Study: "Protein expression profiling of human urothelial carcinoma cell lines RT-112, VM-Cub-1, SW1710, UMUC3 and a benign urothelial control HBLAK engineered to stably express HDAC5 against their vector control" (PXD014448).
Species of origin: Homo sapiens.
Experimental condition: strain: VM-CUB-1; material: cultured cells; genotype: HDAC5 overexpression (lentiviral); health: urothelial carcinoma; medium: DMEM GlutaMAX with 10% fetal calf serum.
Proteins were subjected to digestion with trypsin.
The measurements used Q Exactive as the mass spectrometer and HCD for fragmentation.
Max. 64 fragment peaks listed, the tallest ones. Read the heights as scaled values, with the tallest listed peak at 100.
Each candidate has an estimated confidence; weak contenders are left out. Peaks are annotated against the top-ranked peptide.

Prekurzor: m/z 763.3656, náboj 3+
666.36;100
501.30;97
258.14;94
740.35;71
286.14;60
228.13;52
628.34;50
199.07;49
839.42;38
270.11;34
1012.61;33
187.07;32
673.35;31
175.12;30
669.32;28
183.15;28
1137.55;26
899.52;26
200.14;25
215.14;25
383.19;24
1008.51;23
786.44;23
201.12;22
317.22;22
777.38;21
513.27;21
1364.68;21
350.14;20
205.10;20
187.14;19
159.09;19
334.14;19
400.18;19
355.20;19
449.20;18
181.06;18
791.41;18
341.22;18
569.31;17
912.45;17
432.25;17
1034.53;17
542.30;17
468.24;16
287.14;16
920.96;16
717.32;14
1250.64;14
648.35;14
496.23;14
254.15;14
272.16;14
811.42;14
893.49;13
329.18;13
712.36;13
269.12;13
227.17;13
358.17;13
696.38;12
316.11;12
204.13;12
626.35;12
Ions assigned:
175.12 → y1
628.34 → y6
791.41 → y7
777.38 → y15^2+
286.14 → b2
449.20 → b3
717.32 → b6-H2O
258.14 → a2
Suggested sequence: [Carbamidomethyl]-DLYANTVLSGGTTM[Oxidation]YPGIADR
Confidence: very low, 35%
Close rivals: -